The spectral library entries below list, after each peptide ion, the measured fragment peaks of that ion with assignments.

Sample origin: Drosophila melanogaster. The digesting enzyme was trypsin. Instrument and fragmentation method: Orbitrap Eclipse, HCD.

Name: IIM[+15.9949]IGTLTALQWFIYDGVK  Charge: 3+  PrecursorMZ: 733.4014
159.091	798	Imm-W
171.138	330	?
185.129	160	internal AL
199.180	266	a2
201.123	144	?
227.175	165	b2
227.200	297	?
229.118	137	?
242.150	228	internal LQ
255.232	171	?
303.203	366	y3
323.257	136	?
334.155	244	internal WF
374.211	351	b3
376.259	864	?
418.231	279	y4
421.246	193	?
456.762	163	?
514.269	166	y8++
528.284	159	?
581.292	715	y5
602.333	273	?
615.312	140	?
627.349	189	b6-H2O
641.370	145	?
645.364	264	b6
694.376	824	y6
701.406	139	?
716.093	187	?
728.401	143	?
772.437	223	?
841.448	787	y7
884.448	215	?
894.502	212	?
912.519	262	b9-H2O
930.528	172	b9
1027.522	999	y8
1048.606	140	?
1138.556	347	y9-NH3
1155.580	460	y9
Match probability: 99%

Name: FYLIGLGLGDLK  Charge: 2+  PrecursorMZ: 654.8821
120.081	259	Imm-F
129.102	67	y1-H2O
133.086	184	?
136.076	201	Imm-Y
143.118	103	?
147.080	59	?
147.113	35	y1
155.081	140	?
175.119	51	?
181.616	49	?
196.133	999	?
199.180	59	?
228.134	44	internal GLG
240.134	31	?
260.197	59	y2
283.145	482	a2
302.151	63	?
311.139	460	b2
322.188	34	?
421.257	45	?
424.224	121	b3
432.246	67	y4
504.224	77	?
522.304	136	?
569.807	262	?
602.352	160	y6
626.348	51	?
635.388	169	?
637.165	63	?
646.171	34	?
715.435	62	y7
739.438	40	?
772.457	475	y8
819.450	119	?
837.462	194	?
885.540	291	y9
984.534	83	?
998.626	223	y10
1041.552	228	?
1138.605	131	?
Match probability: 99%